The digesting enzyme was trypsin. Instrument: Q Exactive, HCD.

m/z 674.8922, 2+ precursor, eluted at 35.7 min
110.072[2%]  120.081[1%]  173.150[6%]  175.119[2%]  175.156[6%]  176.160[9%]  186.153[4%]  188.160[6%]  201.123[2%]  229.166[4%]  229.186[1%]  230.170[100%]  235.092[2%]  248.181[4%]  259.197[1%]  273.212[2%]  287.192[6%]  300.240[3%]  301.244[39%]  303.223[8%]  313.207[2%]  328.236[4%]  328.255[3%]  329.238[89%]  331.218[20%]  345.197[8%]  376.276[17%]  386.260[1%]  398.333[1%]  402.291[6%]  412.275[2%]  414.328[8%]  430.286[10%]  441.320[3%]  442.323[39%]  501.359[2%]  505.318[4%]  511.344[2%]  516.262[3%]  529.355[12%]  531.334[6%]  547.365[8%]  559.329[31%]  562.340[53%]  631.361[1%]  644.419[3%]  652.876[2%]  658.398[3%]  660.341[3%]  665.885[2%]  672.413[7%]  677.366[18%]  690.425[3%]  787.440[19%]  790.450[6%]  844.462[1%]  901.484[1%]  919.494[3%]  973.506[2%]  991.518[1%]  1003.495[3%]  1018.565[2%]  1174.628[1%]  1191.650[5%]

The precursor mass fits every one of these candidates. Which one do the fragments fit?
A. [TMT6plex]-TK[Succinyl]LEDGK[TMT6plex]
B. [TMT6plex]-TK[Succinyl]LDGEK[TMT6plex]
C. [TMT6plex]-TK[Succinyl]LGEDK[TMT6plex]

B. Tally of matched b and y ions: 8 for A, 12 for B and 8 for C.

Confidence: 0.90
Fragment matches: 230.170 (tag ion); 562.340 (y3); 559.329 (b2); 331.218 (b1); 787.440 (b4); 677.366 (y4); 376.276 (y1); 303.223 (a1); 672.413 (b3); 790.450 (y5); 531.334 (a2); 505.318 (y2); 660.341 (y4-NH3); 644.419 (a3); 665.885 (prec-H2O++); 1018.565 (y6); 973.506 (b6); 844.462 (b5)